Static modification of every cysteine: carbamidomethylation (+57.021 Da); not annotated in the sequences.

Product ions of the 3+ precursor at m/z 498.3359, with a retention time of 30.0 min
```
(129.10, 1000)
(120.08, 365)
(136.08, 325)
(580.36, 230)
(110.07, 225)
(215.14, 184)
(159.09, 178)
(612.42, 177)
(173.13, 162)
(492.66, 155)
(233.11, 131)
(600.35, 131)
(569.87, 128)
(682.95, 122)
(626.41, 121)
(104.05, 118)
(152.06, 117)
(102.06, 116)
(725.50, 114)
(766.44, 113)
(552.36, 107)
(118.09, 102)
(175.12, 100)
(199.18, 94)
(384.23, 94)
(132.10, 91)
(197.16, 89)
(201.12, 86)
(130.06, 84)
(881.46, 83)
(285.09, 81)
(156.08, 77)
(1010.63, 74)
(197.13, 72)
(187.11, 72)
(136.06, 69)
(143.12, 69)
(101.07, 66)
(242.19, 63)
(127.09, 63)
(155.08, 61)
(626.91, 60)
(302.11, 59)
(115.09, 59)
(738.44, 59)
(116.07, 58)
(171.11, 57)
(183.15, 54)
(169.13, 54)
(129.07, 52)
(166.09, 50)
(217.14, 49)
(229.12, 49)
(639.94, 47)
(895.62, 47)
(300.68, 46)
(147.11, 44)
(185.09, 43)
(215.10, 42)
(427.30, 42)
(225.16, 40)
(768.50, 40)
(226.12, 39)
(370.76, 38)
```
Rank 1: KLIKDGLIIRKPV (secure)
Molecular formula: C70H129N19O16 | Matched intensity: 22% | Backbone bonds with an ion: 9 of 12 | Organism: Homo sapiens | Neutral mass: 1491.986 Da
Peaks accounted for: 215.14 -> y2, 612.42 -> y5, 492.66 -> parent-NH3+++, 569.87 -> y10++, 682.95 -> y12++, 626.41 -> y11++, 725.50 -> y6, 118.09 -> y1, 1010.63 -> y9, 197.13 -> y2-H2O, 242.19 -> b2, 169.13 -> b3-H2O++, 639.94 -> b11++, 895.62 -> y8, 225.16 -> b2-NH3, 768.50 -> b7

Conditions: Sample species: Homo sapiens. Fragmentation = HCD.